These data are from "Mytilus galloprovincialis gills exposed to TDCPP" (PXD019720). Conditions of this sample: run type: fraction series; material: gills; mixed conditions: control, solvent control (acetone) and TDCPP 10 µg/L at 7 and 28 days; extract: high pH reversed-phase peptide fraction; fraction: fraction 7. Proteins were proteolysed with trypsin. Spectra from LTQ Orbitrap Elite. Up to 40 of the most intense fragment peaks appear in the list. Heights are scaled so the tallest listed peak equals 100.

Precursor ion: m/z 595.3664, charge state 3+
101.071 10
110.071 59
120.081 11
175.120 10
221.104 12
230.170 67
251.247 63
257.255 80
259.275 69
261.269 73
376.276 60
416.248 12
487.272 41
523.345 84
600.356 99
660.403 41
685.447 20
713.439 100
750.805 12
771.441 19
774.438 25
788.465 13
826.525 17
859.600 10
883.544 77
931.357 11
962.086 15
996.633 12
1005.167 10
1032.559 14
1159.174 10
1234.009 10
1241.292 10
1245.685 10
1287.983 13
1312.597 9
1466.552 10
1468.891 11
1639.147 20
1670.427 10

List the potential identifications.
[+229.1629]-QELLIGLQHFK[+229.1629] (almost certain, 99%)

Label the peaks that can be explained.
Q immonium at 101.071; H immonium at 110.071; F immonium at 120.081; cleaved tag at 230.170; y(1) at 376.276; b(2) at 487.272; y(2) at 523.345; b(3) at 600.356; y(3) at 660.403; a(4) at 685.447; b(4) at 713.439; y(4)-NH3 at 771.441; y(4) at 788.465; b(5) at 826.525; b(6) at 883.544; b(7) at 996.633

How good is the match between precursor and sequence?
Calculated m/z 595.3660 implies an error of +0.7 ppm.

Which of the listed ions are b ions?
b2, b3, b4, b5, b6 and b7.

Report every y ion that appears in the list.
y1, y2, y3 and y4.